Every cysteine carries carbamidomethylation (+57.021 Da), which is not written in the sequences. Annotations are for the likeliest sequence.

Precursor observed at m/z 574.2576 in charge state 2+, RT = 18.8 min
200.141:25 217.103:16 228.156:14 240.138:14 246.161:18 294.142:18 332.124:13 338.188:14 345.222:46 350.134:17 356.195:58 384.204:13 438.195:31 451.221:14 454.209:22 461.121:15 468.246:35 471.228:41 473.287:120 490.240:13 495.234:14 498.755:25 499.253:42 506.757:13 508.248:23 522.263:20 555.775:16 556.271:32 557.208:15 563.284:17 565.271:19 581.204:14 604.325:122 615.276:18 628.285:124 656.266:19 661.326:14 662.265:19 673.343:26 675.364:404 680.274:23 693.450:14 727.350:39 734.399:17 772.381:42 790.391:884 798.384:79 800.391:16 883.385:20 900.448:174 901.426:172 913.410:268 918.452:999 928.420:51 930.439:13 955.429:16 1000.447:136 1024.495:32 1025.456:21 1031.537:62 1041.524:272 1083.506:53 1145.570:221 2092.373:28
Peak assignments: y4 468.246, y5 628.285, y6 727.350, y7 798.384, y8 913.410, y9 1000.447, b3 350.134, b6 680.274, y4-NH3 451.221, b3-H2O 332.124, b6-H2O 662.265
Ranked matches:
1) FSDAVCFSSK - 90%
Molecular formula: C50H74N12O17S | Precursor error: -0.8 ppm | Matched intensity: 15% | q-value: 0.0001 | Measured neutral mass: 1146.501 Da | Residues the ladder does not order: F7-K10
Probably mixed in: NLQDAMQVAR, 2+, precursor 573.29. Ions: b3 356.195, y4 473.287, y5 604.325, y6 675.364, y7 790.391, y8 918.452, y9 1031.537

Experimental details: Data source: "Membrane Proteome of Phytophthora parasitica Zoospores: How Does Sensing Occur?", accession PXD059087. This one is from Phytophthora nicotianae. Digested with trypsin. Tandem mass spectra were obtained on timsTOF Pro.